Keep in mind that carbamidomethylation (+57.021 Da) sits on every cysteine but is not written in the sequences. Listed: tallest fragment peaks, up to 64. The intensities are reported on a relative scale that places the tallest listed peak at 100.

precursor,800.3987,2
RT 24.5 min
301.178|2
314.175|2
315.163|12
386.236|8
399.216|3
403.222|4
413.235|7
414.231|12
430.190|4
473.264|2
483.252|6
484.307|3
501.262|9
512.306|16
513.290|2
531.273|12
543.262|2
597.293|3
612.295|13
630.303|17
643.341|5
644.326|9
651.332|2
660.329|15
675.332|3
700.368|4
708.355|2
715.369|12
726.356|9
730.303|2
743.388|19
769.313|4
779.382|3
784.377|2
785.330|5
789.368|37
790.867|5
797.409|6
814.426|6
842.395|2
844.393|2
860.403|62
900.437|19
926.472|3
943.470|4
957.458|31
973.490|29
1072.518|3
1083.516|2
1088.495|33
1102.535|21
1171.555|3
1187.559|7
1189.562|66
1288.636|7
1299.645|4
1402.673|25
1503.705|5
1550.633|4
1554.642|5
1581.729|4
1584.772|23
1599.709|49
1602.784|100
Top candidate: VAELVMGPQSATDPGK (probable)
PTMs: none
Precursor error: -9.1 ppm
Intensity explained: 17%
Bond coverage: 7 of 15
Protein match: Aminotransferase class I/classII large domain-containing protein (PDIGIT_LOCUS2766, A0A9W4U657)
Taxon: Periconia digitata
Termini: one end was not made by the enzyme
Residues whose order the peaks leave open: V1-L4, S10-D13, P14-K16
Marked peaks: 1088.495 is y11; 957.458 is y10; 900.437 is y9; 512.306 is b5; 413.235 is b4; 1187.559 is y12; 797.409 is b8; 643.341 is b6; 1299.645 is b13; 700.368 is b7; 484.307 is a5; 675.332 is y7

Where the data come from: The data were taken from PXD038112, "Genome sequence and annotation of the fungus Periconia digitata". The analysed material came from Periconia digitata. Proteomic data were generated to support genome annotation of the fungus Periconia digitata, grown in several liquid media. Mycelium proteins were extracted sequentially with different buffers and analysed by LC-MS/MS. Sample conditions: strain: Y3 (CNCM I-4278); material: mycelium. The protease used was trypsin. Acquisition instrument: timsTOF Pro.